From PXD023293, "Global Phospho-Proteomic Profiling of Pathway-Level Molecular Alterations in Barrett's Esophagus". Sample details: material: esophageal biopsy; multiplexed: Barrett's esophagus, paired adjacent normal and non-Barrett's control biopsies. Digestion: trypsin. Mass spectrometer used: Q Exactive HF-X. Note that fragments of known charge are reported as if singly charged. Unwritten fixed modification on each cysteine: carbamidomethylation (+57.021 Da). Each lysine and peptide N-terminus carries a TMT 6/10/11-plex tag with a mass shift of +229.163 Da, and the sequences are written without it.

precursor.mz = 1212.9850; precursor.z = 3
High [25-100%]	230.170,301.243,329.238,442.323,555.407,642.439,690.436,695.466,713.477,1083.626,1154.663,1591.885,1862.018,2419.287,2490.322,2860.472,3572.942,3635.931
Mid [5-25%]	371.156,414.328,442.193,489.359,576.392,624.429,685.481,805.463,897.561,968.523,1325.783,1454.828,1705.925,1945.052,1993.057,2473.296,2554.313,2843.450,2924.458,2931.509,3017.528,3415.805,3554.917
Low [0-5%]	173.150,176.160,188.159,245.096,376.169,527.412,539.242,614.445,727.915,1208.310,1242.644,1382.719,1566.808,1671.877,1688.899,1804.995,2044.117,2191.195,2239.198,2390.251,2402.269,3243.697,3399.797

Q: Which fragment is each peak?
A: 489.359 = y2; 576.392 = y3; 690.436 = y4; 805.463 = y5; 968.523 = y6; 1325.783 = y7; 1454.828 = y8; 727.915 = y8^2+; 1591.885 = y9; 1705.925 = y10; 1804.995 = y11; 1862.018 = y12; 1993.057 = y13; 2239.198 = y15; 2554.313 = y18; 2924.458 = y22; 329.238 = b1; 442.323 = b2; 555.407 = b3; 642.439 = b4; 713.477 = b5; 897.561 = b7; 1083.626 = b9; 1154.663 = b10; 1688.899 = y10-NH3; 2419.287 = y17-CH4SO; 2490.322 = y18-CH4SO; 2860.472 = y22-CH4SO; 2931.509 = y23-CH4SO; 624.429 = b4-H2O; 695.466 = b5-H2O; 301.243 = a1; 414.328 = a2; 527.412 = a3; 614.445 = a4; 685.481 = a5; 245.096 = internal PM[Oxidation]; 371.156 = internal PSAD; 442.193 = internal PSADA; 539.242 = internal PSADAP; 230.170 = whole tag

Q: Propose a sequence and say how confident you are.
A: VIISAPSADAPM[Oxidation]FVMGVNHEKYDNSLK
Reliability: 98%